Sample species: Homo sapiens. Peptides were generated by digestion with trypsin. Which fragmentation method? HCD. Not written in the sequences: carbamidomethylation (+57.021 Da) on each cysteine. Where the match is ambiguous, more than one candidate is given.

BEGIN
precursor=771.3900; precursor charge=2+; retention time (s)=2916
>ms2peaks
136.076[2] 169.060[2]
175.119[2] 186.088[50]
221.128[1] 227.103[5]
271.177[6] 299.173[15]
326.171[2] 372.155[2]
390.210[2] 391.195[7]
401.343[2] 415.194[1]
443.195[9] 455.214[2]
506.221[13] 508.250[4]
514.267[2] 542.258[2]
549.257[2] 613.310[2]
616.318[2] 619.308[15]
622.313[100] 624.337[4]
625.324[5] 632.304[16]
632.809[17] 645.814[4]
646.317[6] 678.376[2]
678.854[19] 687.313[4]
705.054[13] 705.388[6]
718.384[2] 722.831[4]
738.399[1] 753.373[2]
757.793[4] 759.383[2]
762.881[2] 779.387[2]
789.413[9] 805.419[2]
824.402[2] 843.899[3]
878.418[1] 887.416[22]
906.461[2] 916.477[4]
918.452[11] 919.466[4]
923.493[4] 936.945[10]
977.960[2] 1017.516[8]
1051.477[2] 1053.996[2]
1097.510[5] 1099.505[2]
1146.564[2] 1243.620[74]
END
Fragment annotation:
- y1 +R, 175.119
- y3 +TD, 391.195
- y4 +N(+0.98), 506.221
- y5 +L, 619.308
- y6 +V, 718.384
- y7 +A, 789.413
- y8 +E, 918.452
- y9 +V, 1017.516
- y10 +E, 1146.564
- y11 +P, 1243.620
- y11^2, 622.313
- y12^2 +I, 678.854
- b2 +AN, 186.088
- b3 +I, 299.173
- b6 +PEV, 624.337
- b7 +E, 753.373
- b9 +AV, 923.493
- y11-H2O^2, 613.310
- b2-NH3, 169.060
- b9-NH3, 906.461
- a3, 271.177
- precursor-NH3^2, 762.881
- int PE, 227.103
- int PEV, 326.171
- int PEVE, 455.214
- int PEVEAV, 625.324
Match: ANIPEVEAVLN(+0.98)TDR [0.90]
Modified residues: deamidation on N11 | Error: -5.1 ppm | Matched intensity: 67% | Backbone bonds with an ion: 11 of 13 | From protein: Short transient receptor potential channel 4-associated protein (TRPC4AP, Q8TEL6) | Location: 491-504 | Protein's organism: Homo sapiens | Observed mass: 1540.765 Da